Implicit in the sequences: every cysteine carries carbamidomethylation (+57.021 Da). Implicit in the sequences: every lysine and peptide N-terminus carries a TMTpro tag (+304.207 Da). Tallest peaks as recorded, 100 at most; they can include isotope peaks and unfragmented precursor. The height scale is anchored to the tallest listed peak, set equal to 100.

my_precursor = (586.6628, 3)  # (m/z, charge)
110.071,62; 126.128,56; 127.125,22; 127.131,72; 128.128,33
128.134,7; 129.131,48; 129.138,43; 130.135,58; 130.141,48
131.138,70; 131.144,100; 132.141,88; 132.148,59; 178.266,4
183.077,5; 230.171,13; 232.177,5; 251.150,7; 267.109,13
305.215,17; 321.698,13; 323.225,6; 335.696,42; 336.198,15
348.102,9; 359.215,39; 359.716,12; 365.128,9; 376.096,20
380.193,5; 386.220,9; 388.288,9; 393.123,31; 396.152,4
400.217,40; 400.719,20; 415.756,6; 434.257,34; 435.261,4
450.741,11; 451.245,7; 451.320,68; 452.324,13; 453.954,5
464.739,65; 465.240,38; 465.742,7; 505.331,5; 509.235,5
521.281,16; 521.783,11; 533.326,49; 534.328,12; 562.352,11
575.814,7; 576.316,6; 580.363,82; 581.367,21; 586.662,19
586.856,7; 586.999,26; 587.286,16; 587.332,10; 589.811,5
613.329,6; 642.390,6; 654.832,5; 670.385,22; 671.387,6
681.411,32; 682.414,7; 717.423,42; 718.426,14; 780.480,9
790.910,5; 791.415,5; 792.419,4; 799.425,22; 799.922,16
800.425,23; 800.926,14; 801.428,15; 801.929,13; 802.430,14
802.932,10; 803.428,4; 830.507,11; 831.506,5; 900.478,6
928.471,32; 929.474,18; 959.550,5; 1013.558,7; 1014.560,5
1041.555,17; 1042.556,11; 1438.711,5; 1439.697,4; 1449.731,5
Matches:
1. EVHEELHEK [secure]
Modified residues: only the fixed ones | Error: +3.5 ppm | Explained intensity: 84% | Bonds covered: 8 of 8 | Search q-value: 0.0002 | Protein's organism: Mus musculus | Order taken from the database: none
Annotation: 451.320 y1, 580.363 y2, 717.423 y3, 359.215 y3(2+), 830.507 y4, 415.756 y4(2+), 959.550 y5, 613.329 y7(2+), 434.257 b1, 533.326 b2, 670.385 b3, 335.696 b3(2+), 799.425 b4, 400.217 b4(2+), 928.471 b5, 464.739 b5(2+), 1041.555 b6, 521.281 b6(2+), 589.811 b7(2+), 562.352 y2-H2O, 505.331 a2, 642.390 a3, 900.478 a5, 1013.558 a6, 586.662 precursor(3+), 251.150 internal LH, 267.109 internal HE, 380.193 internal ELH, 396.152 internal HEE, 509.235 internal HEEL, 110.071 immonium H, 305.215 whole tag, 126.128 tag reporter, 127.125 tag reporter, 127.131 tag reporter, 128.128 tag reporter, 128.134 tag reporter, 129.131 tag reporter, 129.138 tag reporter, 130.135 tag reporter, 130.141 tag reporter, 131.138 tag reporter, 131.144 tag reporter, 132.141 tag reporter, 132.148 tag reporter, 336.198 b3(2+) M+1, 359.716 y3(2+) M+1, 400.719 b4(2+) M+1, 435.261 b1 M+1, 452.324 y1 M+1, 465.240 b5(2+) M+1, 465.742 b5(2+) M+2, 521.783 b6(2+) M+1, 534.328 b2 M+1, 581.367 y2 M+1, 586.999 precursor(3+) M+1, 587.332 precursor(3+) M+2, 671.387 b3 M+1, 718.426 y3 M+1, 800.425 b4 M+1, 801.428 b4 M+2, 802.430 b4 M+3, 831.506 y4 M+1, 929.474 b5 M+1, 1014.560 a6 M+1, 1042.556 b6 M+1

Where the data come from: This one is from Mus musculus. Cleavage enzyme: trypsin. Which instrument and fragmentation? Orbitrap Fusion Lumos and HCD.